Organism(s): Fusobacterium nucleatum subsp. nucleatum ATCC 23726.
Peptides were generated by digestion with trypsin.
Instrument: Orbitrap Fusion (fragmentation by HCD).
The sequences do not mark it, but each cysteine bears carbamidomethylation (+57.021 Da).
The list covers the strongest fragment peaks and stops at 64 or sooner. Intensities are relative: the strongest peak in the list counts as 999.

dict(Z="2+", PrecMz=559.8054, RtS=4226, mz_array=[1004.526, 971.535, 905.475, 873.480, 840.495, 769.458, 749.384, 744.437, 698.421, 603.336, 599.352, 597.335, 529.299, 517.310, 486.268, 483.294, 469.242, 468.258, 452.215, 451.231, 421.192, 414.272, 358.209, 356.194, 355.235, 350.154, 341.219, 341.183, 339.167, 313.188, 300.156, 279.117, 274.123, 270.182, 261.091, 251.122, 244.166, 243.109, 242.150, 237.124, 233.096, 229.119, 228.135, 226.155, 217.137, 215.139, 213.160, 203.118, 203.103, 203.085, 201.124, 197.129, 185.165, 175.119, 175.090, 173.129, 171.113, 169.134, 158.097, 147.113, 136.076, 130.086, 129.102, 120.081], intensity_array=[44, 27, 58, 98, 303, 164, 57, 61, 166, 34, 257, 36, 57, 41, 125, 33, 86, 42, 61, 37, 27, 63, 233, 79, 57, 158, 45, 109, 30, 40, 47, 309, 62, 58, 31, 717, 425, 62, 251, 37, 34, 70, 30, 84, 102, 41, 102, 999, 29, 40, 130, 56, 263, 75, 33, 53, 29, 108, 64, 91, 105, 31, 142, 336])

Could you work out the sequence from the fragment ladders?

The precursor is at m/z 559.8054, its charge is 2+, and its neutral mass is 1117.596 Da.

y-ion ladder, read starting at the C-terminus, from H2O plus a proton (19.018):
y1 147.113: +128.095 = K
y2 244.166: +97.053 = P
y3 358.209: +114.043 = N
y4 486.268: +128.059 = Q
y5 599.352: +113.084 = L/I
y6 698.421: +99.069 = V
y7 769.458: +71.037 = A
y8 840.495: +71.037 = A
y9 971.535: +131.040 = M
Delta (MH+ - last y): 147.07 = F

The b ions, taken from the N-terminus, build up from a proton (1.007):
b2 279.117: +278.110 = a gap that could be D + Y, or F + M
b3 350.154: +71.037 = A
b4 421.192: +71.038 = A

Answer: the peptide is FMAAVLQNPK, with calculated mass 1117.595 Da. The ladders do not distinguish L from I.

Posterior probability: 99%
Explained peaks: {"147.113": "y1", "244.166": "y2", "358.209": "y3", "486.268": "y4", "599.352": "y5", "698.421": "y6", "769.458": "y7", "840.495": "y8", "971.535": "y9", "279.117": "b2", "350.154": "b3", "421.192": "b4", "129.102": "y1-H2O", "130.086": "y1-NH3", "226.155": "y2-H2O", "341.183": "y3-NH3", "468.258": "y4-H2O", "469.242": "y4-NH3", "251.122": "a2", "171.113": "internal-AV", "175.090": "internal-MA-CO", "185.165": "internal-VL-CO", "203.085": "internal-MA", "213.160": "internal-VL", "242.150": "internal-LQ", "243.109": "internal-QN", "274.123": "internal-MAA", "341.219": "internal-VLQ", "355.235": "internal-AAVL", "356.194": "internal-LQN", "120.081": "immonium F"}
Further peaks fit a co-eluting peptide: IMENLTQIR (2+), giving y1 175.119, y4 517.310, y6 744.437, y7 873.480, y8 1004.526